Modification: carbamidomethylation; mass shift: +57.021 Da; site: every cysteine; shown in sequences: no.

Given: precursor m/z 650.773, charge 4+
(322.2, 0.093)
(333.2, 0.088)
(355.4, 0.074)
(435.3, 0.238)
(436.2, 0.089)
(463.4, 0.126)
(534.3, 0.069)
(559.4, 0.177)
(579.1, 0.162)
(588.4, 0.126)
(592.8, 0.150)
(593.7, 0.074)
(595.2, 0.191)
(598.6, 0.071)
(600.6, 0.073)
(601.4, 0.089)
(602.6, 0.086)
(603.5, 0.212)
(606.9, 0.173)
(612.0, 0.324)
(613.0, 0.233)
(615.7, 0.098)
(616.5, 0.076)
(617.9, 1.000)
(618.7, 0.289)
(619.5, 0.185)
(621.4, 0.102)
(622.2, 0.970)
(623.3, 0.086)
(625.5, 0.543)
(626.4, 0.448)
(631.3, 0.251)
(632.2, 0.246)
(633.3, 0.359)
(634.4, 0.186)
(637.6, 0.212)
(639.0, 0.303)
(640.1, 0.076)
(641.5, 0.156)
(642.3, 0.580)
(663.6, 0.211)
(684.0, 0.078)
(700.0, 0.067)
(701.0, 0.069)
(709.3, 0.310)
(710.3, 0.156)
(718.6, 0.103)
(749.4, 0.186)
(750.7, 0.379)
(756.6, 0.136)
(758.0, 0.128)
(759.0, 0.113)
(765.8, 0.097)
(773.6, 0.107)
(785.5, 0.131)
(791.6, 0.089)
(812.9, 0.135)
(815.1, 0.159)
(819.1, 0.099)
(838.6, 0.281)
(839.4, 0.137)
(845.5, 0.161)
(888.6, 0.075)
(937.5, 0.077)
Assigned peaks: y2 at 333.2; y4 at 595.2; y5 at 709.3; y5²⁺ at 355.4; y7²⁺ at 463.4; b16-H2O²⁺ at 937.5; b16-H3PO4³⁺ at 598.6; b14²⁺ or y6 at 838.6; y5+i at 710.3
Proposed sequence: DLQRPDSEHAFS(ph)PDSENFDWK
Match confidence: 0.60
Next best: DLQRPDS(ph)EHAFSPDSENFDWK (0.35)
These differ only in where the modification sits.
Protein's organism: Mus musculus
Observed mass: 2599.063 Da

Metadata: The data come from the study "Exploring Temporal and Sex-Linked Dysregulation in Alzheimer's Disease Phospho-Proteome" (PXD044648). The sample under study is from Mus musculus. Sample details: material: hippocampus; time: 9 months of age; extract: TiO2-enriched phosphopeptides. Protein digestion was performed with trypsin. Setup: LTQ Orbitrap Elite, CID. Low-resolution MS/MS; allow 0.5 m/z on fragment masses.